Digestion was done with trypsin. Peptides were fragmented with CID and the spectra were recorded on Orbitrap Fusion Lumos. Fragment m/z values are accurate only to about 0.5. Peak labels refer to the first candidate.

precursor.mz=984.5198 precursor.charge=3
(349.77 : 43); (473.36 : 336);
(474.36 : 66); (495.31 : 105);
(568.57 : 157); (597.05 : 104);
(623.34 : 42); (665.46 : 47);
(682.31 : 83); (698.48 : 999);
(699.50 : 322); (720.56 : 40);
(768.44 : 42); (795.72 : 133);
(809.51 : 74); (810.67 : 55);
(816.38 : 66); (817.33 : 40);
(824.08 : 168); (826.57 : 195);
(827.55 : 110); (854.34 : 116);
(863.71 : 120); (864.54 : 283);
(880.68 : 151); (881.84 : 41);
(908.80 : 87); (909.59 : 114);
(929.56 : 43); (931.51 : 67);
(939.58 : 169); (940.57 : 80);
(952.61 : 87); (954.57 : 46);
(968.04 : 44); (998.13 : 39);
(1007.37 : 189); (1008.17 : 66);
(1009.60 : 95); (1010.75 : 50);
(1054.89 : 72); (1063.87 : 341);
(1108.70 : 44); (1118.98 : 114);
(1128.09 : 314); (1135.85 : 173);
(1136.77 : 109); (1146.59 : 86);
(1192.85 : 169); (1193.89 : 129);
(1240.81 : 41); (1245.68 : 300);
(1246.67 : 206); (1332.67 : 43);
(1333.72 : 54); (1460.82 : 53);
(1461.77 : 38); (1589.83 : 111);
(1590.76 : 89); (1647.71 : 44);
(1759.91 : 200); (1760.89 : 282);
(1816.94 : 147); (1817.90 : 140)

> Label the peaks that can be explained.
* 473.36 = y2
* 698.48 = y4
* 349.77 = y4^2
* 826.57 = y5
* 939.58 = y6
* 1135.85 = y8
* 568.57 = y8^2
* 1192.85 = y9
* 597.05 = y9^2
* 682.31 = y11^2
* 854.34 = y14^2
* 474.36 = b2
* 816.38 = b5
* 931.51 = b6
* 1146.59 = b8
* 1245.68 = b9
* 623.34 = b9^2
* 1332.67 = b10
* 1460.82 = b11
* 1589.83 = b12
* 795.72 = b12^2
* 824.08 = b13^2
* 1759.91 = b14
* 880.68 = b14^2
* 1816.94 = b15
* 1007.37 = b17^2
* 1063.87 = b18^2
* 809.51 = y5-17
* 998.13 = b17-18^2
* 699.50 = y4 M+1
* 817.33 = b5 M+1
* 827.55 = y5 M+1
* 940.57 = y6 M+1
* 1136.77 = y8 M+1
* 1193.89 = y9 M+1
* 1246.67 = b9 M+1
* 1461.77 = b11 M+1
* 1590.76 = b12 M+1
* 1817.90 = b15 M+1

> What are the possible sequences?
(+229.16)-EDNDLDSQVSQEGLGPVLQPQPK(+229.16)
Estimated confidence: 0.99

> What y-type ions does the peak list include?
y2, y4, y5, y6, y8, y9, y11 and y14.

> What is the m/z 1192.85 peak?
Identity of m/z 1192.85: y9 - the last 9 residues (GPVLQPQPK), charge 1+.

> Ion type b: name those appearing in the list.
b2, b5, b6, b8, b9, b10, b11, b12, b13, b14, b15, b17 and b18.

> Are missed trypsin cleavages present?
No missed cleavages.